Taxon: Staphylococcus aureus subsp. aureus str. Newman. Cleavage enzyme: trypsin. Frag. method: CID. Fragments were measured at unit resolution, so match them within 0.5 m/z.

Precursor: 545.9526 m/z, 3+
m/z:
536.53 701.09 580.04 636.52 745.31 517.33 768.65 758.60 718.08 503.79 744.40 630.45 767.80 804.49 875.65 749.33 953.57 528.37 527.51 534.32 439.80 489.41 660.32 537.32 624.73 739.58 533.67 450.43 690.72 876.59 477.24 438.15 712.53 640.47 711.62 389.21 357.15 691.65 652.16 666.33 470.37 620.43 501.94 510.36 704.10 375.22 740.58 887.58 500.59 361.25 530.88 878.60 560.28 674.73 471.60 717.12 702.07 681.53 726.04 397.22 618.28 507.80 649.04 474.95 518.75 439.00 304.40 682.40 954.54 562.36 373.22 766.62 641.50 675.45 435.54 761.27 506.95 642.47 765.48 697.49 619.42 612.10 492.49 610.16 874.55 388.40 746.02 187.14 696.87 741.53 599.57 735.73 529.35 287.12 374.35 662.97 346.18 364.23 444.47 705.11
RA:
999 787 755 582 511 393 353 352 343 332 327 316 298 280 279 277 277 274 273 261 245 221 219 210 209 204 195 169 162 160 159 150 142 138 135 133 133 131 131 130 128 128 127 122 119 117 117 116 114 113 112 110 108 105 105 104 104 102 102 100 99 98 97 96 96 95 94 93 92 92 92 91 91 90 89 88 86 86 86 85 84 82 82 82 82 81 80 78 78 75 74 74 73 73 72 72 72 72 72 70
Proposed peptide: C[+57.0215]KEFALEQIELQK
Match confidence: 0.99
Formula: C72H118N18O23S; Precursor mass error: +1.3 ppm; Explained intensity: 28%; Bond coverage: 11 of 12; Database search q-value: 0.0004; From protein: Isoleucine--tRNA ligase (ileS, A6QG93); Residues: 124-136; Species: Staphylococcus aureus; Measured neutral mass: 1634.836 Da; Order taken from the database: C1-K2
Identified fragments:
- b6^2+, 375.22
- y3, 388.40
- b7^2+, 439.80
- y7^2+, 444.47
- b8^2+, 503.79
- y4, 517.33
- y9^2+, 536.53
- y10^2+, 610.16
- b5-H2O, 618.28
- y5, 630.45
- b5, 636.52
- y11^2+, 674.73
- b11^2+, 681.53
- b12^2+, 745.31
- b6, 749.33
- y6, 758.60
- b7, 878.60
- y7, 887.58